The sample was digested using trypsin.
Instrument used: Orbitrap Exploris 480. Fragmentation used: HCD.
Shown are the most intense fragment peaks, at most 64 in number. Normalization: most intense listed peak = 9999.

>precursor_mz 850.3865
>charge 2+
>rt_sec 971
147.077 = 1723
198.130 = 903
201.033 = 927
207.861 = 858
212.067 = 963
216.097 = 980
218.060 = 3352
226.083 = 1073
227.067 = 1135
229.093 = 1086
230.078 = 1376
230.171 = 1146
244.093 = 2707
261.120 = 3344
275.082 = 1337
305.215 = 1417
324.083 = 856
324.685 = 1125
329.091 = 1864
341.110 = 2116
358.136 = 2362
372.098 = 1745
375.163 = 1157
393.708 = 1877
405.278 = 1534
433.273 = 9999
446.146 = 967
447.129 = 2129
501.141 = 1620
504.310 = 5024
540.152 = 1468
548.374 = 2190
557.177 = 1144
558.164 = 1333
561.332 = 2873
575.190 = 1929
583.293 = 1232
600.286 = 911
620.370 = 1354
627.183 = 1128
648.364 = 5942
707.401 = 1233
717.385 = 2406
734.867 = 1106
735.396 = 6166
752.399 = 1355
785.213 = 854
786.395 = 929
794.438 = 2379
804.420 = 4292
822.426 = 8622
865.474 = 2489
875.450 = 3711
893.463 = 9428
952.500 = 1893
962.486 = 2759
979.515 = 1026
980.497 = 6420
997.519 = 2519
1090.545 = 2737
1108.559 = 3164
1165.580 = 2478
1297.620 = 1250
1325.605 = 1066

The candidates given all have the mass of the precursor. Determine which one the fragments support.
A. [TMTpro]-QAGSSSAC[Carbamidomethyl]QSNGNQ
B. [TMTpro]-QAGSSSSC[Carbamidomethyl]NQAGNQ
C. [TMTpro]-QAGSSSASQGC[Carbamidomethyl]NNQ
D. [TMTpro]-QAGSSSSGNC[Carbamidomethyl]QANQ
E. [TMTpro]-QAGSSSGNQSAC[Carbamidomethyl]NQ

Option C, [TMTpro]-QAGSSSASQGC[Carbamidomethyl]NNQ.

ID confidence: confident, 99%
Peak identities:
m/z 147.077: y1
m/z 216.097: SQ internal
m/z 218.060: GC[Carbamidomethyl] internal
m/z 229.093: NN internal
m/z 244.093: y2-17
m/z 261.120: y2
m/z 275.082: C[Carbamidomethyl]N internal
m/z 305.215: intact tag
m/z 358.136: y3-17
m/z 375.163: y3
m/z 405.278: a1
m/z 433.273: b1
m/z 446.146: GC[Carbamidomethyl]NN internal
m/z 504.310: b2
m/z 561.332: b3
m/z 575.190: y5-17
m/z 620.370: a4
m/z 648.364: b4
m/z 707.401: a5
m/z 717.385: b5-18
m/z 735.396: b5
m/z 794.438: a6
m/z 804.420: b6-18
m/z 822.426: b6
m/z 865.474: a7
m/z 875.450: b7-18
m/z 893.463: b7
m/z 952.500: a8
m/z 962.486: b8-18
m/z 980.497: b8
m/z 1090.545: b9-18
m/z 1108.559: b9
m/z 1165.580: b10
m/z 1297.620: a11
m/z 1325.605: b11